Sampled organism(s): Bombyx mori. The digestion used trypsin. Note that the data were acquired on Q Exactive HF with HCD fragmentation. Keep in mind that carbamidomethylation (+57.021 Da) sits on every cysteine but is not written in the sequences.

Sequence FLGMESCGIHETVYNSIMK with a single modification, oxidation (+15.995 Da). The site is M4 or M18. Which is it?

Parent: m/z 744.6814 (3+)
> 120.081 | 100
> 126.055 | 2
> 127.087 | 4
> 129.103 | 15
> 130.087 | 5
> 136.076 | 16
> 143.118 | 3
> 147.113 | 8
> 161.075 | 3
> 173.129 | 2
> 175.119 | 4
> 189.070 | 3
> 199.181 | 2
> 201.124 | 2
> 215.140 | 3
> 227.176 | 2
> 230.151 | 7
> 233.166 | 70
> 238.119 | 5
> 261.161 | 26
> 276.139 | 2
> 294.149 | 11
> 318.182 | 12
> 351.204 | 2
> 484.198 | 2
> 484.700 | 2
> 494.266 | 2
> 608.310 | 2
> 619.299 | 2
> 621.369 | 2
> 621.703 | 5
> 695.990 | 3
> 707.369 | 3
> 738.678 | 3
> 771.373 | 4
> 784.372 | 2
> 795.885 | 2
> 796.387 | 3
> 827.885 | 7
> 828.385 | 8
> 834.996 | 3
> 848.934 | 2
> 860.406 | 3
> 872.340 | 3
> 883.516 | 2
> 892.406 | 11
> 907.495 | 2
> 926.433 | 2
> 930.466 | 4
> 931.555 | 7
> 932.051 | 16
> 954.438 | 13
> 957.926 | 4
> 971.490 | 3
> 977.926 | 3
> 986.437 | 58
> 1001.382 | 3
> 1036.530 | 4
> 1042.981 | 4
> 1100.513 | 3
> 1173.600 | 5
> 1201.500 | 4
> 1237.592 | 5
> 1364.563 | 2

On the basis of y2 at 294.149, y14(2+) at 827.885 and y15(2+) at 892.406, the site that fits is M18, not M4. The modification lies on M18, hence FLGMESCGIHETVYNSIM[+15.9949]K.

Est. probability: 99%
Fragment assignments: imm F (120.081), a2 (233.166), y17(2+) (986.437), b2 (261.161), imm Y (136.076), y1-18 (129.103), y17-64(2+) (954.438), b3 (318.182), y2 (294.149), y15(2+) (892.406), y14(2+) isotope (828.385), y1 (147.113), y14(2+) (827.885), y2-64 (230.151), y10-64 (1173.600), y10 (1237.592), y1-17 (130.087), y6 (771.373), y18(2+) (1042.981), y16(2+) (957.926), y9-64 (1036.530), internal GM-28 (161.075), precursor-18(3+) (738.678), internal GM (189.070), y15-64(2+) (860.406), y17-17(2+) (977.926), y14-64(2+) isotope (796.387), y8 (971.490), y8-64 (907.495), internal TV (201.124), y14-64(2+) (795.885), y4 (494.266), y10(2+) (619.299), internal TV-28 (173.129), y13(2+) (784.372), y5 (608.310), y2-18 (276.139)